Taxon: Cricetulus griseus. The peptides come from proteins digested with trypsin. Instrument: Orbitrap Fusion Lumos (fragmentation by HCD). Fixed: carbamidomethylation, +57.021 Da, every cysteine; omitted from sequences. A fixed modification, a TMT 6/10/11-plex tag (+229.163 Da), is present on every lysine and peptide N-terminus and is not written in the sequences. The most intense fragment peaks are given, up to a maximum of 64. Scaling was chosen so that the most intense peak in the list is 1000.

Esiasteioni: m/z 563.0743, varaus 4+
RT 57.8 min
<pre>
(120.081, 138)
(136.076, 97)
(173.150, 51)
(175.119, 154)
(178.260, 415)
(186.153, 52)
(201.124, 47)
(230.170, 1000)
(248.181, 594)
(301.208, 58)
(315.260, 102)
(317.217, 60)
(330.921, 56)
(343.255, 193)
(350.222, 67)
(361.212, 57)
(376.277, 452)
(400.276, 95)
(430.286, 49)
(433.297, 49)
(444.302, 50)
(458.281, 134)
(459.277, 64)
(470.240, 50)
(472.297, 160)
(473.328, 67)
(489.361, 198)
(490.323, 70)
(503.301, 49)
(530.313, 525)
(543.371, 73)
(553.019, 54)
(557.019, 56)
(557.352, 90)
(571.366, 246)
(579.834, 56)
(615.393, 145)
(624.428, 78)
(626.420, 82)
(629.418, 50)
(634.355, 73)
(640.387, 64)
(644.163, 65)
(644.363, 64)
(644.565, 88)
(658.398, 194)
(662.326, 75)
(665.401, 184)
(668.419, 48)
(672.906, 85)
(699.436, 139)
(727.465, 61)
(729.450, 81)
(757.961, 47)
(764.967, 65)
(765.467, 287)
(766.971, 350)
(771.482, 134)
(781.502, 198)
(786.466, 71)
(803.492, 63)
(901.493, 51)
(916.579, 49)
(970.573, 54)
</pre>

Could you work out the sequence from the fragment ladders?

Given a precursor m/z of 563.0743 and a charge of 4+, the neutral mass equals 2248.268 Da.

The y ladder begins at 19.018 (water plus a proton) and is read from the C-terminus:
y1 376.277: +357.259 = K(+229.16)
y2 489.361: +113.084 = L/I
y3 626.420: +137.059 = H
y4 727.465: +101.045 = T
Delta (MH+ - last y): 1521.81 = an unread stretch

The b-ion series, read from the N-terminus, with a start of 1.007 (one proton):
b1 343.255: +342.248 = L/I with the terminal +229.16
b2 472.297: +129.042 = E
b3 571.366: +99.069 = V
b4 668.419: +97.053 = P
b5 781.502: +113.083 = L/I

Joining the ladders at b 781.502 and y 727.465: 741.32 = an unread stretch

The steps fix LEVPL{741.32}THLK, where a mass stands for residues that they leave open. I and L are not distinguished.

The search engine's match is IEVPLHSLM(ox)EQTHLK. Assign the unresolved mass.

- HSLM(ox)EQ: calculated 741.312, observed 741.32
Its calculated mass is 2248.266 Da, and the precursor gives 2248.268.

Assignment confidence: 0.99
Peak annotations: y1 = 376.277, y2 = 489.361, y3 = 626.420, y4 = 727.465, b1 = 343.255, b2 = 472.297, b3 = 571.366, b4 = 668.419, b5 = 781.502, b7^2 = 503.301, a1 = 315.260, a2 = 444.302, a3 = 543.371, whole tag = 230.170